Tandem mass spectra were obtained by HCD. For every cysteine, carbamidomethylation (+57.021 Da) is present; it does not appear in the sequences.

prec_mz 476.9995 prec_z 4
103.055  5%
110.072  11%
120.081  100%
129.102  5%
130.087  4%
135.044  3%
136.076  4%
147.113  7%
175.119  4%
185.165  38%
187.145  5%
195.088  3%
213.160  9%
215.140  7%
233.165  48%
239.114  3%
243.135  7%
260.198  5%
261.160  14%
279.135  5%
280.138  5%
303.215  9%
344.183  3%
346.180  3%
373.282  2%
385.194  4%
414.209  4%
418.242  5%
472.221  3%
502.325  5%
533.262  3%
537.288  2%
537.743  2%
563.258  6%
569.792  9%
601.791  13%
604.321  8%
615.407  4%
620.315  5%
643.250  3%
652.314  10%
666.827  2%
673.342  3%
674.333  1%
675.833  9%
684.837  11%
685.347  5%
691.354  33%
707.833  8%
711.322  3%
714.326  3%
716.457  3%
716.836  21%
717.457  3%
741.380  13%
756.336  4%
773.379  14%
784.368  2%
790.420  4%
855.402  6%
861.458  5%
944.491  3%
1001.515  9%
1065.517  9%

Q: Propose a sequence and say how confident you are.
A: FLVIETHGM[+15.9949]AVSWDRK (99%)

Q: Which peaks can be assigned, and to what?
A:
120.081	immonium F
233.165	a2
185.165	internal-LV-CO
691.354	y5
716.836	y12++
773.379	y13++
261.160	b2
741.380	y13-CH4SO++
601.791	y10++
110.072	immonium H
684.837	y12-CH4SO++
652.314	y11++
213.160	internal-LV
1001.515	y9-CH4SO
303.215	y2
569.792	y10-CH4SO++
1065.517	y9
604.321	y4
707.833	y12-H2O++
243.135	internal-IE
215.140	internal-IE-CO
147.113	y1
418.242	y3
129.102	y1-H2O
620.315	y11-CH4SO++
861.458	y7
130.087	y1-NH3
790.420	y6
239.114	internal-TH
346.180	y5++
944.491	y8-CH4SO
673.342	y5-H2O
195.088	internal-HG
533.262	y9++
344.183	internal-IET
674.333	y5-NH3

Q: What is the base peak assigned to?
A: At m/z 120.081: immonium F, corresponding to the immonium ion of phenylalanine.